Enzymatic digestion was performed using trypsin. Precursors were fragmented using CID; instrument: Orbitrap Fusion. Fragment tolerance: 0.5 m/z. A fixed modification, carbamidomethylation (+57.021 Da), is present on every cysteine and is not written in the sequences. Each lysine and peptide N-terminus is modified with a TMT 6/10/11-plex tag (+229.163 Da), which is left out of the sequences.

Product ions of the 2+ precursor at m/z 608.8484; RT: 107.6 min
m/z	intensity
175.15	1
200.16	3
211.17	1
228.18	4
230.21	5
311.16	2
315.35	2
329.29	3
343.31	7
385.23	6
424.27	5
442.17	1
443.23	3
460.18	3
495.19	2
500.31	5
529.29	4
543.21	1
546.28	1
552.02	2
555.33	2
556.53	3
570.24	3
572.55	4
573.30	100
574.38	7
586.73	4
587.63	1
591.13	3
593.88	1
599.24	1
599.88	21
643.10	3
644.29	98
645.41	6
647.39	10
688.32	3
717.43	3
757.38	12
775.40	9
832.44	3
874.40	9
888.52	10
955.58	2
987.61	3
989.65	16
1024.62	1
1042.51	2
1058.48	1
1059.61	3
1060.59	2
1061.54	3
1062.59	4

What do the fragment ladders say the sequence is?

The precursor at m/z 608.8484 with charge 2+ has a neutral mass of 1215.682 Da.

y fragments, read from the C-terminus, starting with one water and one proton (19.018):
y1 175.15: +156.13 = R
y 460.18: +285.03 = a gap that fits E + R, or V + W (order open)
y 573.30: +113.12 = L/I
y 688.32: +115.02 = D
y 874.40: +186.08 = W
The whole peptide (MH+) lies 342.29 above the last y ion, matching L/I with the terminal +229.16

Reading from the N-terminal end, the b series starts at a proton (1.007):
b1 343.31: +342.30 = L/I with the terminal +229.16
b2 529.29: +185.98 = W
b3 644.29: +115.00 = D
b4 757.38: +113.09 = L/I
b6 955.58: +198.20 = a gap that fits P + T, or V + V (order open)
b7 1042.51: +86.93 = S
Gap from the last b ion to MH+ - H2O: 156.17 = R

These singly charged ions give only part of the sequence: LWDL[198.20 Da]SR. I and L are not distinguished.

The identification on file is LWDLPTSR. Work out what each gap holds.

PT accounts for the 198.20 gap (calc. 198.100).
Calculated mass 1215.681 Da; observed 1215.682 Da.

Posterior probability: 0.99
Interpreted peaks: 175.15 = y(1) | 315.35 = a(1) | 343.31 = b(1) | 442.17 = y(4)-H2O | 443.23 = y(4)-NH3 | 460.18 = y(4) | 529.29 = b(2) | 555.33 = y(5)-H2O | 573.30 = y(5) | 574.38 = y(5)+i | 599.88 = p-H2O²⁺ | 644.29 = b(3) | 645.41 = b(3)+i | 688.32 = y(6) | 757.38 = b(4) | 874.40 = y(7) | 955.58 = b(6) | 1042.51 = b(7)